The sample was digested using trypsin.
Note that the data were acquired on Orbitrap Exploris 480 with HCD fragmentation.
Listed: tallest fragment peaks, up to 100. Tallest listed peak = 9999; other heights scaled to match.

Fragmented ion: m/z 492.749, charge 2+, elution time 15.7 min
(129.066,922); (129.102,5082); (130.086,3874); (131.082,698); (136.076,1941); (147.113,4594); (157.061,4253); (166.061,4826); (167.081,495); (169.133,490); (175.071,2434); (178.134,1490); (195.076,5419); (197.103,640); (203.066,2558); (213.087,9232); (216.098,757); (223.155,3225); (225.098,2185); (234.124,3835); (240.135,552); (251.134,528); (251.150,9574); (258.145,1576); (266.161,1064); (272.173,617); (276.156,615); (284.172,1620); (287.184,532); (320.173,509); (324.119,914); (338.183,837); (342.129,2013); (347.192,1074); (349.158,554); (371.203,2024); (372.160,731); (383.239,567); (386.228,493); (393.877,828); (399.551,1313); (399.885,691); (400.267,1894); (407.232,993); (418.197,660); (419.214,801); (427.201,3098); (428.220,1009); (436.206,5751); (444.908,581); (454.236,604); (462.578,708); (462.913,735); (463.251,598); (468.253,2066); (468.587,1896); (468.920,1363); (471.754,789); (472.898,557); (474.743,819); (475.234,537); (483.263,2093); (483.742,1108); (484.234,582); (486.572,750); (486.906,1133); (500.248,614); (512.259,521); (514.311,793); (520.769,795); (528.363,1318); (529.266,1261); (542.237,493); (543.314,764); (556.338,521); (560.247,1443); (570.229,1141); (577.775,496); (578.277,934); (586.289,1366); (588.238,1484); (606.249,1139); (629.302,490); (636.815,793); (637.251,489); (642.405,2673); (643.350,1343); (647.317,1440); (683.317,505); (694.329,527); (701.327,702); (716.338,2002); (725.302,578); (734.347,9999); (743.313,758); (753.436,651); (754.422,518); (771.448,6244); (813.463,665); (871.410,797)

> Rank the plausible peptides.
LHSFESHK
Conf.: 0.99
Alternatives: none found

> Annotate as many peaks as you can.
147.113 y1; 284.172 y2; 371.203 y3; 500.248 y4; 647.317 y5; 734.347 y6; 871.410 y7; 436.206 y7^2; 251.150 b2; 338.183 b3; 701.327 b6; 129.102 y1-18; 130.086 y1-17; 266.161 y2-18; 629.302 y5-18; 716.338 y6-18; 427.201 y7-18^2; 320.173 b3-18; 234.124 b4-18^2; 683.317 b6-18; 223.155 a2; 483.742 p-18^2; 484.234 p-17^2